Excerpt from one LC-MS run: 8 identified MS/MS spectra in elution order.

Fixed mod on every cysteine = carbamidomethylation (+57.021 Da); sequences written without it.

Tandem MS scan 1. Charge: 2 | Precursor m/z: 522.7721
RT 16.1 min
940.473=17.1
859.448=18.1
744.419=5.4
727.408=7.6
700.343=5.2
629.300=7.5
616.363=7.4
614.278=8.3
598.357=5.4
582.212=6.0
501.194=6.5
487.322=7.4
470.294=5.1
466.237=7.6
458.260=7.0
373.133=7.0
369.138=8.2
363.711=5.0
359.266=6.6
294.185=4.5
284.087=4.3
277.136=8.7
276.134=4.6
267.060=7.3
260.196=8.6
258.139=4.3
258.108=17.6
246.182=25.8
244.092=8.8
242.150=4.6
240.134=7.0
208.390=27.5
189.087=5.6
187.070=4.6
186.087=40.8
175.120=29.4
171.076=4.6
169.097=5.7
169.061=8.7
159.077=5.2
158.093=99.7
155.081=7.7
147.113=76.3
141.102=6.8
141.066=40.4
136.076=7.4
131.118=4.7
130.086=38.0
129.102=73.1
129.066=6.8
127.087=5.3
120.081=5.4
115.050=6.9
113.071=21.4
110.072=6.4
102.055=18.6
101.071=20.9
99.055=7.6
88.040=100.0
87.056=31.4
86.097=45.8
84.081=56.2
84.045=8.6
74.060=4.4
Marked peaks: 84.05 [immonium E-H2O]; 84.08 [immonium K-NH3]; 86.10 [immonium L/I]; 87.06 [a1+]; 88.04 [immonium D]; 101.07 [immonium Q]; 102.06 [immonium E]; 129.10 [y1-H2O+]; 130.09 [y1-NH3+]; 147.11 [y1+]; 158.09 [a2+]; 159.08 [int(AD-CO)]; 169.06 [b2-NH3+]; 186.09 [b2+]; 187.07 [int(AD)]; 242.15 [int(QL)]; 244.09 [int(DQ)]; 246.18 [y2+]; 258.11 [int(QE)]; 284.09 [b3-NH3+]; 359.27 [y3+]; 363.71 [y6-H2O++]; 373.13 [int(DQE)]; 470.29 [y4-NH3+]; 487.32 [y4+]; 501.19 [int(DQEQ)]; 598.36 [y5-H2O+]; 616.36 [y5+]; 727.41 [y6-NH3+]; 744.42 [y6+]; 859.45 [y7+]
Interpretation: NADQEQLVK (99%)
Modified residues: none; Precursor error: +4.7 ppm; Backbone bonds with an ion: 7 of 8; Stretches of unproven order: N1-A2

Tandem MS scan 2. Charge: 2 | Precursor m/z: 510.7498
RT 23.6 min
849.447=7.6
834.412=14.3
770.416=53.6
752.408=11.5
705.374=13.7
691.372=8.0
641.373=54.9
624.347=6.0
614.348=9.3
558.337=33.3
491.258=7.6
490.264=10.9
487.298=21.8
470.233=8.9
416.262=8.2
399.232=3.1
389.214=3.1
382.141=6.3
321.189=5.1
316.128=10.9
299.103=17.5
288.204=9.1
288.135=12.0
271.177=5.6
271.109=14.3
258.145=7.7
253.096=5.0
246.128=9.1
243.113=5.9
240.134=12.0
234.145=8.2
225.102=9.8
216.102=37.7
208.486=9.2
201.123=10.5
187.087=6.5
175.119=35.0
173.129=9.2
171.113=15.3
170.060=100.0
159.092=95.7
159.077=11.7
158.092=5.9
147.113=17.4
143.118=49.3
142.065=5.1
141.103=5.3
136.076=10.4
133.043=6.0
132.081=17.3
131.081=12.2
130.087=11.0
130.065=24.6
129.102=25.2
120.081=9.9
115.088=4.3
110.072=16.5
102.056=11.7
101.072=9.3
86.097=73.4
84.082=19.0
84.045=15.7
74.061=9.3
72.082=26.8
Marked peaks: 84.05 [immonium E-H2O]; 86.10 [immonium L/I]; 101.07 [immonium Q]; 102.06 [immonium E]; 158.09 [y1-NH3+]; 159.09 [immonium W]; 175.12 [y1+]; 271.18 [y2-NH3+]; 288.14 [a2+]; 288.20 [y2+]; 316.13 [b2+]; 399.23 [y3-NH3+]; 416.26 [y3+]; 487.30 [y4+]; 558.34 [y5+]; 641.37 [y6-CH4SO+]; 705.37 [y6+]; 770.42 [y7-CH4SO+]; 834.41 [y7+]
Interpretation: WEM[Oxidation]AAQLR (99%)
Modified residues: oxidation on M3; Precursor error: -0.8 ppm; Backbone bonds with an ion: 7 of 7; Stretches of unproven order: none

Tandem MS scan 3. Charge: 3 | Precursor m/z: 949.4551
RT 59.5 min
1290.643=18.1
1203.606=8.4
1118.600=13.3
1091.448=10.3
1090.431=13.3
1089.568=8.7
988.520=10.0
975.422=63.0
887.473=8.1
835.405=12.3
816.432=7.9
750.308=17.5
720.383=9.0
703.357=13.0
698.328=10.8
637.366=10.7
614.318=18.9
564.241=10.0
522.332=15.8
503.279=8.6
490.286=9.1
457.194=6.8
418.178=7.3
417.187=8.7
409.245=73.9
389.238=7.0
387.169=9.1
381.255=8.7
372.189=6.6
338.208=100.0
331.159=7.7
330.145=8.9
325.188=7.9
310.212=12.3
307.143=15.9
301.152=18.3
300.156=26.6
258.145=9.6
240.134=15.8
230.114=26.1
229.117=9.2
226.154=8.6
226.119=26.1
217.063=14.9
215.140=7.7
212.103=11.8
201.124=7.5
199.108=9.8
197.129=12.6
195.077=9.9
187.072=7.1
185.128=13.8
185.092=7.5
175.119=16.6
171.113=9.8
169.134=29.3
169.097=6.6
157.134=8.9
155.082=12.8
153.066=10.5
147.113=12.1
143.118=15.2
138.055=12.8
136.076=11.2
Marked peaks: 147.11 [y1+]; 212.10 [b2-H2O+]; 230.11 [b2+]; 258.15 [y2-H2O+]; 301.15 [b3+]; 372.19 [b4+]; 389.24 [y3+]; 490.29 [y4+]; 703.36 [y6-NH3+]; 720.38 [y6+]; 835.41 [y7+]; 1118.60 [y10+]
Interpretation: TQAASWSDPTEETGPVAGILDTETLEK (90%)
Modified residues: none; Precursor error: -2.5 ppm; Backbone bonds with an ion: 9 of 26; Stretches of unproven order: T1-Q2, S5-A17, G18-L20, T22-E23, L25-E26

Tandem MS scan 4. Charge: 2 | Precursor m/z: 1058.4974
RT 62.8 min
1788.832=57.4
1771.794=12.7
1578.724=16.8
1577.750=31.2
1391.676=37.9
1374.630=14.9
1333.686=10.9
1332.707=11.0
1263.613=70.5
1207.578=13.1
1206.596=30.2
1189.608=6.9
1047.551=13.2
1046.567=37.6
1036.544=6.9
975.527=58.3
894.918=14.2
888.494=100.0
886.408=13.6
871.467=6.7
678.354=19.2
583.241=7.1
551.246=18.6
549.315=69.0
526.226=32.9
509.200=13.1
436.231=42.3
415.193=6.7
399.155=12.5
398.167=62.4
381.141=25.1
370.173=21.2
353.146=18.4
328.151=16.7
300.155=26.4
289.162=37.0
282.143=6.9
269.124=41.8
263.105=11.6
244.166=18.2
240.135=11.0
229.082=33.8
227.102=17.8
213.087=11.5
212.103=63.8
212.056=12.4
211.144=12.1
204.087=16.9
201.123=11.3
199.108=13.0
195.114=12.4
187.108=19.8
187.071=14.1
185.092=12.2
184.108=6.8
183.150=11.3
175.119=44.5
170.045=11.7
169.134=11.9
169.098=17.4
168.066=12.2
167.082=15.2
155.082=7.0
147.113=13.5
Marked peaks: 167.08 [int(SP-H2O)]; 175.12 [y1+]; 183.15 [int(PL-CO)]; 184.11 [int(PN-CO)]; 185.09 [int(SP)]; 187.07 [int(GE)]; 211.14 [int(PL)]; 212.10 [int(PN)]; 229.08 [b2+]; 269.12 [int(PNG)]; 289.16 [y2+]; 300.16 [a3+]; 328.15 [b3+]; 398.17 [int(PNGE)]; 436.23 [y3+]; 526.23 [int(PNGEQ)]; 549.32 [y4+]; 678.35 [y5+]; 871.47 [y7-NH3+]; 886.41 [y16-NH3++]; 888.49 [y7+]; 894.92 [y16++]; 975.53 [y8+]; 1046.57 [y9+]; 1206.60 [y10+]; 1263.61 [y11+]; 1391.68 [y12+]; 1577.75 [y14+]; 1771.79 [y16-NH3+]; 1788.83 [y16+]
Interpretation: [Acetyl]-ADVPNGEQGCASPLELFNR (99%)
Modified residues: acetylation on the N-terminus; Precursor error: +5.3 ppm; Backbone bonds with an ion: 14 of 18; Stretches of unproven order: A1-D2, P4-N5, G6-E7, P13-L14

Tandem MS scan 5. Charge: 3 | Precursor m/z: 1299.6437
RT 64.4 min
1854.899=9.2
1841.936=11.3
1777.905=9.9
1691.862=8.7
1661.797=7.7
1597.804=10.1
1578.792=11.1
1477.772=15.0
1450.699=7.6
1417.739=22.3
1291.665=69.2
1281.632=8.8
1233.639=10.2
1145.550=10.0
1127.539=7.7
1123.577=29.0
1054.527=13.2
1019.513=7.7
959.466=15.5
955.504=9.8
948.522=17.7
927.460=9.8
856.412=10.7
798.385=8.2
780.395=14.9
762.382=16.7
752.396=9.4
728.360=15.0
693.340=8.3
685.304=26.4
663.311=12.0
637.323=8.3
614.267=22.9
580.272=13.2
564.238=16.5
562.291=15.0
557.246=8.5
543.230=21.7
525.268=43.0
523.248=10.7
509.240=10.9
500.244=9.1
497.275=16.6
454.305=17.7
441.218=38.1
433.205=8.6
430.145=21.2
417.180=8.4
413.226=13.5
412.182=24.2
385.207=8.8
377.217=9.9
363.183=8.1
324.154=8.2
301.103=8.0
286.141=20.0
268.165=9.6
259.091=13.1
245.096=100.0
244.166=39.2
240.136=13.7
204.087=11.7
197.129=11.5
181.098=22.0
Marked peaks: 240.14 [b2+]; 268.17 [int(VPA)]; 286.14 [int(GDI)]; 412.18 [b4+]; 441.22 [b9++]; 497.28 [a5+]; 525.27 [b5+]; 562.29 [y10++]; 637.32 [y12-H2O++]; 728.36 [y6+]; 752.40 [a8+]; 762.38 [b8-H2O+]; 780.40 [b8+]; 856.41 [y7+]; 959.47 [y19-NH3++]; 1123.58 [y10+]; 1145.55 [b25-NH3++]; 1291.67 [y12+]; 1450.70 [b16+]; 1477.77 [y14+]; 1578.79 [b17+]; 1691.86 [b18+]
Interpretation: [Gln->pyro-Glu]-QKGDIPASTTGPTAAAQIISAAGDTLSVPAPAVQHEESVK (90%)
Modified residues: cyclisation to pyroglutamate on the N-terminus; Precursor error: -18.2 ppm; Backbone bonds with an ion: 13 of 39; Stretches of unproven order: Q1-K2, G3-D4, P6-S8, T10-A16, I19-L26, S27-V28, P29-A30, P31-V33, H35-K40

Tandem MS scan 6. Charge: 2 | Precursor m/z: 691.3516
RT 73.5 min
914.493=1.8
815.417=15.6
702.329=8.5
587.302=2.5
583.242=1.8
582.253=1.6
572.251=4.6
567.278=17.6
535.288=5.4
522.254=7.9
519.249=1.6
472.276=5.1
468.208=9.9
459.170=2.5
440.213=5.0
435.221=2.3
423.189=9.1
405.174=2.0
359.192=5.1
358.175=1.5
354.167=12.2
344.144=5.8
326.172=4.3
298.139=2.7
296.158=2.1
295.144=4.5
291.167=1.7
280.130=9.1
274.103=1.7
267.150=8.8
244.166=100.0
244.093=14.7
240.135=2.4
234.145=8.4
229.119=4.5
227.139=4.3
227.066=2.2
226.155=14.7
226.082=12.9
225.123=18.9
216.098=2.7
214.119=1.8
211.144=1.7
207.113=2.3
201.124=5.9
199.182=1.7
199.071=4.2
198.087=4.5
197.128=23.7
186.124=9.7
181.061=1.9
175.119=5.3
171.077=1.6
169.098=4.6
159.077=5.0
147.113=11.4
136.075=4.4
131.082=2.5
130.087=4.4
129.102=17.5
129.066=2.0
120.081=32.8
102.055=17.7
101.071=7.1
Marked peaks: 101.07 [immonium Q]; 102.06 [immonium E]; 129.10 [y1-H2O+]; 130.09 [y1-NH3+]; 147.11 [y1+]; 186.12 [int(NV-CO)]; 197.13 [a2+]; 201.12 [int(LD-CO)]; 207.11 [b2-H2O+]; 214.12 [int(NV)]; 216.10 [int(EN-CO)]; 225.12 [b2+]; 226.08 [int(EN-H2O)]; 226.16 [y2-H2O+]; 227.14 [y2-NH3+]; 229.12 [int(LD)]; 244.09 [int(EN)]; 244.17 [y2+]; 326.17 [a3+]; 344.14 [int(LDD)]; 354.17 [b3+]; 359.19 [y3+]; 440.21 [a4+]; 459.17 [int(DDLD)]; 468.21 [b4+]; 472.28 [y4+]; 567.28 [b5+]; 587.30 [y5+]; 702.33 [y6+]; 815.42 [y7+]; 914.49 [y8+]
Interpretation: [Gln->pyro-Glu]-QLENVLDDLDPK (99%)
Modified residues: cyclisation to pyroglutamate on the N-terminus; Precursor error: +8.2 ppm; Backbone bonds with an ion: 10 of 11; Stretches of unproven order: Q1-L2

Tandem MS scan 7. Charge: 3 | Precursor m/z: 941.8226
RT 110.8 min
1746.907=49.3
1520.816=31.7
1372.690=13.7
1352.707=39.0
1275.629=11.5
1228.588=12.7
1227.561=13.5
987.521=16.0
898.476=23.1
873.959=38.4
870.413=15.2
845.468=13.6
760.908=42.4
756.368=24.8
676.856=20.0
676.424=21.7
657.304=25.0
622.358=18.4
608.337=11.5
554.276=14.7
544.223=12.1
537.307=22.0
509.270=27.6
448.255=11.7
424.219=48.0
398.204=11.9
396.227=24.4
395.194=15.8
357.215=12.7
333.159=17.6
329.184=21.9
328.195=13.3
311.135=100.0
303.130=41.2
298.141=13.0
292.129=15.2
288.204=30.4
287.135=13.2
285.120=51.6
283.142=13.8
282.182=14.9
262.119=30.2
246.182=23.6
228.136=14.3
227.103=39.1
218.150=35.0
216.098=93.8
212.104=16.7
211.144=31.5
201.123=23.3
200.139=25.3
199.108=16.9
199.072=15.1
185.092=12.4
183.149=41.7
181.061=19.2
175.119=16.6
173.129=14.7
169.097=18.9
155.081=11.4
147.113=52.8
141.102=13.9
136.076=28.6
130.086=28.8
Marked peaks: 130.09 [y1-NH3+]; 136.08 [immonium Y]; 147.11 [y1+]; 200.14 [y2-H2O+]; 201.12 [y2-NH3+]; 212.10 [b2+]; 218.15 [y2+]; 282.18 [int(PLA)]; 283.14 [int(PNA)]; 329.18 [y3-NH3+]; 509.27 [y4+]; 544.22 [b5+]; 622.36 [y5+]; 657.30 [b6+]; 756.37 [b7+]; 870.41 [b8+]; 1227.56 [b11+]
Interpretation: NPNAM[Oxidation]LVNLEDPLASTYQDVLYQAK (90%)
Modified residues: oxidation on M5; Precursor error: +23.5 ppm; Backbone bonds with an ion: 10 of 24; Stretches of unproven order: N1-P2, N3-M5, L9-D11, P12-V20, Y22-Q23

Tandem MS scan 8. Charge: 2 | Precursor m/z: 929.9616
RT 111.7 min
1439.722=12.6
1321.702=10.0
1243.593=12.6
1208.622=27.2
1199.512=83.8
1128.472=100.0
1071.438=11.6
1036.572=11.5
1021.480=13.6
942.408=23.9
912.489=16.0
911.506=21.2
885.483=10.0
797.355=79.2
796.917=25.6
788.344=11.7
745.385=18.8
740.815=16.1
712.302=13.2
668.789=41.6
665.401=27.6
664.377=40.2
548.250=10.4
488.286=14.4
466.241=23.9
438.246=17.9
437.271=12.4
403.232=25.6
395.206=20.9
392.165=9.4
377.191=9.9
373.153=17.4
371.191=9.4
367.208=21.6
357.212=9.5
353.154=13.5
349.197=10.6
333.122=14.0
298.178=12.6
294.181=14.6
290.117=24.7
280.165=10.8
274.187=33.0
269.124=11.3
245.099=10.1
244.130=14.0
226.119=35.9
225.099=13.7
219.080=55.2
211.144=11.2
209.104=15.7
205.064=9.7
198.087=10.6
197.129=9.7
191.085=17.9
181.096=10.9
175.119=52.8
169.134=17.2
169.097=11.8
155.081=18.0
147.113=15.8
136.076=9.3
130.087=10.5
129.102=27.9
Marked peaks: 129.10 [y1-H2O+]; 130.09 [y1-NH3+]; 136.08 [immonium Y]; 147.11 [y1+]; 205.06 [b2+]; 269.12 [b3-CH4SO+]; 333.12 [b3+]; 1243.59 [y10+]; 1439.72 [y12+]
Interpretation: M[Oxidation]GQSPVGDDCLYFLLK (90%)
Modified residues: oxidation on M1; Precursor error: +23.9 ppm; Backbone bonds with an ion: 5 of 15; Stretches of unproven order: M1-G2, P5-V6, G7-L15

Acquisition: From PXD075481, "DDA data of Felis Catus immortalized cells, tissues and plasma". Sample from Felis catus. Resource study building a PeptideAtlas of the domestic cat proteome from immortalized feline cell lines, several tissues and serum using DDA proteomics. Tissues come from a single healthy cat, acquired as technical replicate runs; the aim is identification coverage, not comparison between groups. The sample: material: brain tissue; health: healthy. Digest: trypsin. The mass spectrometer used was Q Exactive HF, with HCD as the fragmentation method.